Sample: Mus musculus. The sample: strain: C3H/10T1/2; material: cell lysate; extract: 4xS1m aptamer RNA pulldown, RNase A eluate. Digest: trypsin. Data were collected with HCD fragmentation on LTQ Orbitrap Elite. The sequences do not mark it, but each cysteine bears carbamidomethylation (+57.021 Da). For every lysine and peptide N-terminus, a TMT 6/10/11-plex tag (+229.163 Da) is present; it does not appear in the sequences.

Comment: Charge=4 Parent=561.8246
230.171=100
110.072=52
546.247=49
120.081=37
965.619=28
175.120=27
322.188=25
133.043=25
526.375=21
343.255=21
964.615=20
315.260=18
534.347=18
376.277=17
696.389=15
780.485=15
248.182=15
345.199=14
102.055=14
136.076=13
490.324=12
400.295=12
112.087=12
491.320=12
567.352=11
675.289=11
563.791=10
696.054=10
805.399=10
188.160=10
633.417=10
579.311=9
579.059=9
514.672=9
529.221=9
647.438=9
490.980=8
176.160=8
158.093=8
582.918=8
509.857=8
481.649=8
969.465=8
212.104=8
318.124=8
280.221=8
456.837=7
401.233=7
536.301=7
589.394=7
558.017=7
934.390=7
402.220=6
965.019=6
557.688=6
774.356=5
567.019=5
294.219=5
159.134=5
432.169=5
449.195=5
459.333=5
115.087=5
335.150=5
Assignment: KIVLRLECVEPNCR (99%)
Modified residues: only the fixed ones
Formula: C91[13C]8H172N26[15N]2O26S2
Mass error: +2.0 ppm
Explained intensity: 41%
Bonds covered: 10 of 13
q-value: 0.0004
Protein match: Large ribosomal subunit protein eL42 (Rpl36a, P83882)
Residues: 65-78
Species: Mus musculus
Stretches of unproven order: I2-V3, R5-E7
Ions assigned: 230.171 [cleaved tag], 546.247 [y4], 175.120 [y1], 133.043 [immonium C(cam)], 526.375 [b5-NH3++], 102.055 [immonium E], 400.295 [b3++], 112.087 [immonium R-NH3], 675.289 [y5], 529.221 [y4-NH3], 647.438 [b7-NH3++], 490.980 [b8+++], 158.093 [y1-NH3], 582.918 [b6-NH3++], 318.124 [y2-NH3], 456.837 [b4++], 934.390 [y7], 774.356 [y6], 567.019 [b10+++], 294.219 [b1++], 432.169 [y3-NH3], 449.195 [y3], 335.150 [y2]